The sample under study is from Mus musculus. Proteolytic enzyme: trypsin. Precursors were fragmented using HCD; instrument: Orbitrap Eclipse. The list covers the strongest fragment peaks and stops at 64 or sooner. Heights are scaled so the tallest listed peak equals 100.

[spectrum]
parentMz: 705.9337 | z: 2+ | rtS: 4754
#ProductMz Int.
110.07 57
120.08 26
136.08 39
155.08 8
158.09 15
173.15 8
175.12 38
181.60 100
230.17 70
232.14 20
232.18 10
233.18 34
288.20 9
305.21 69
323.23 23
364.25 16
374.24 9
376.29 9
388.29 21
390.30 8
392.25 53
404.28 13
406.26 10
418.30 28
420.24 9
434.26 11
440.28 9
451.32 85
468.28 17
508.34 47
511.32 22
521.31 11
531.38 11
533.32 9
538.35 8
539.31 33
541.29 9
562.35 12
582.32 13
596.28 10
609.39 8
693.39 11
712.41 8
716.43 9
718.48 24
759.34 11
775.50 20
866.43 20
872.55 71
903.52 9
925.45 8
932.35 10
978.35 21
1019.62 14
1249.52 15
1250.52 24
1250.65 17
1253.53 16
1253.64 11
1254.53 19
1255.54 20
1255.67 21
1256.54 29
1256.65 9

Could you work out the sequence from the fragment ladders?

The 2+ precursor at m/z 705.9337 corresponds to a neutral mass of 1409.853 Da.

The y series is read from the C-terminus and starts from water plus a proton (19.018):
y1 451.32: +432.30 = K(+304.21)
y2 508.34: +57.02 = G
y4 718.48: +210.14 = perhaps L/I + P (order unknown)
y5 775.50: +57.02 = G
y6 872.55: +97.05 = P
y7 1019.62: +147.07 = F
What is left from the last y ion to MH+: 391.24 = S with the terminal +304.21

Starting from a proton (1.007), the b series reads from the N-terminus:
b1 392.25: +391.24 = S with the terminal +304.21
b2 539.31: +147.06 = F
b4 693.39: +154.08 = perhaps G + P (order unknown)
b6 903.52: +210.13 = perhaps L/I + P (order unknown)
Difference between MH+ less water and the last b ion: 489.33 = perhaps G + K(+304.21) (order unknown)

Sequence with mass gaps: (tmtpro)-SFPG[210.13 Da]GK(tmtpro).

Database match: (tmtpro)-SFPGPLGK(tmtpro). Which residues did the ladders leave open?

Gap 210.13 -> PL (210.137)
Whole peptide: calculated 1409.853 Da, measured 1409.853.

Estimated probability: 99%
Peak labels: 451.32 y1 | 508.34 y2 | 718.48 y4 | 775.50 y5 | 872.55 y6 | 1019.62 y7 | 392.25 b1 | 539.31 b2 | 693.39 b4 | 903.52 b6 | 521.31 b2-H2O | 364.25 a1 | 511.32 a2 | 120.08 F immonium | 305.21 whole tag